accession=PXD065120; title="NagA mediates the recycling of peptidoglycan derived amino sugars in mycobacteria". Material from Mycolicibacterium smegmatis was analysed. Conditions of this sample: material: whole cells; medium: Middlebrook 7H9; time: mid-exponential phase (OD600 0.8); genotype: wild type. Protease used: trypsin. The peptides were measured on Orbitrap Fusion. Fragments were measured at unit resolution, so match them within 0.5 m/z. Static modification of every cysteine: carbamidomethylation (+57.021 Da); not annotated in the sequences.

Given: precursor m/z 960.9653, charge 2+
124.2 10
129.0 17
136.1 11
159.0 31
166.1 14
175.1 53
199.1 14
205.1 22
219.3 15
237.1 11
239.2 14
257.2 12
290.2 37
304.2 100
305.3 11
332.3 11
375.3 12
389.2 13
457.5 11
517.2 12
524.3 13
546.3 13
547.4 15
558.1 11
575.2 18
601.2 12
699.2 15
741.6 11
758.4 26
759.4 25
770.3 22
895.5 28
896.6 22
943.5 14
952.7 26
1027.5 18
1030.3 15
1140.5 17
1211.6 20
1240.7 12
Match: SMAVYLNGQGIPDRDER
Est. probability: 90%
Competing matches: none
Error: +0.0 ppm
Matched intensity: 34%
Backbone bonds with an ion: 5 of 16
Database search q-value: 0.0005
Source protein: Glycogen debranching enzyme GlgX (glgX, I7GFV2)
Organism: Mycolicibacterium smegmatis
Labelled peaks:
136.1,Y immonium
175.1,y_1
290.2,b_3
304.2,y_2
389.2,b_4
524.3,a_5
575.2,y_4
770.3,y_6-NH3